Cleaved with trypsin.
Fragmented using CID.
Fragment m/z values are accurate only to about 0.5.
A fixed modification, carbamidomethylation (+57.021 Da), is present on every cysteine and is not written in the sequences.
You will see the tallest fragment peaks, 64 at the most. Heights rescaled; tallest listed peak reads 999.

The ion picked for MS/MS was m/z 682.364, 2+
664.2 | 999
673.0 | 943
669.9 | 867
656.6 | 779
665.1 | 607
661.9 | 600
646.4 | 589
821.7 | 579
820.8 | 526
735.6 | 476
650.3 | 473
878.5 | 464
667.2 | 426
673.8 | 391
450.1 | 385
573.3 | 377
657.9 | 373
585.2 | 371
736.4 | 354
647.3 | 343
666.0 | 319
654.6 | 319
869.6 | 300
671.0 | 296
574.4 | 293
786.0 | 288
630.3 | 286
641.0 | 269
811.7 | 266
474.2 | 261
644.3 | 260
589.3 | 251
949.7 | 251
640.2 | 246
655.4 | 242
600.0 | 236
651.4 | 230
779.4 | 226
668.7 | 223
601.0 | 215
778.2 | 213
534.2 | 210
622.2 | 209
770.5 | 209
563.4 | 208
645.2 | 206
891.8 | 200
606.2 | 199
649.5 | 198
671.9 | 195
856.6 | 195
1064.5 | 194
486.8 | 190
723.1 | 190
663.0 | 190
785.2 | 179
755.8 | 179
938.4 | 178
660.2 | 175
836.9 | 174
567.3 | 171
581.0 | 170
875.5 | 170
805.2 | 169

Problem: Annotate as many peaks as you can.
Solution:
y3 450.1
y4 563.4
b6-H2O 567.3
b6 585.2
y10 2+ 589.3
y5 650.3
y5 M+1 651.4
precursor-H2O 2+ 673.0
y6 779.4
y7 878.5
y9 1064.5

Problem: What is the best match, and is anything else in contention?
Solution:
- SVLDAVESIFQR, 0.99